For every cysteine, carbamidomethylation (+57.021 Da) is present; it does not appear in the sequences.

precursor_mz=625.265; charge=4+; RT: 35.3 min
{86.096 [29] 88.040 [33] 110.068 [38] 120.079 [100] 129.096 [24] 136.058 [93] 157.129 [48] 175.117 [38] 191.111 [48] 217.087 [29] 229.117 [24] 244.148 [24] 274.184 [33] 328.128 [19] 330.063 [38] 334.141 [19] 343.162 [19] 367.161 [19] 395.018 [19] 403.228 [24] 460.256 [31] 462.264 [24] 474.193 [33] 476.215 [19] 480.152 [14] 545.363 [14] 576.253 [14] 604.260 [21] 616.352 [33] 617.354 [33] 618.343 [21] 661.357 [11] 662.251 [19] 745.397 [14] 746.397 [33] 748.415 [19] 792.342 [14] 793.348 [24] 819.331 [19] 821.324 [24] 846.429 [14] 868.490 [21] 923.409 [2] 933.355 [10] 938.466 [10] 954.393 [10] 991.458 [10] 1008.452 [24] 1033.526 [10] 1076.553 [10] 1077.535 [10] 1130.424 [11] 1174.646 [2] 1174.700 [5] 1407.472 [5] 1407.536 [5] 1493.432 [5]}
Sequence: SRDDESENDDFDDNVEGVGEVR - fairly high
Elemental formula: C98H148N30O47 | Calculated monoisotopic mass: 2497.0113 Da | Matched intensity: 32% | Bonds covered: 10 of 21 | Precursor neutral mass: 2497.031 Da
Interpreted peaks: 88.040 imm D; 120.079 imm F; 175.117 y1+; 244.148 b2+; 274.184 y2+; 343.162 int NVE; 403.228 y3+; 460.256 y4+; 474.193 b4+; 616.352 y6+; 745.397 y7+; 819.331 b7+; 933.355 b8+; 1407.472 b12-H2O+

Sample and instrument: Phosphoproteomic-style LC-MS/MS runs of what is probably Klebsiella pneumoniae, with peptides enriched by hydroxy acid-modified metal oxide chromatography (HAMMOC). Runs include enriched samples, a precipitate fraction and a magA-labelled sample set, each in duplicate. The peptides come from proteins digested with trypsin.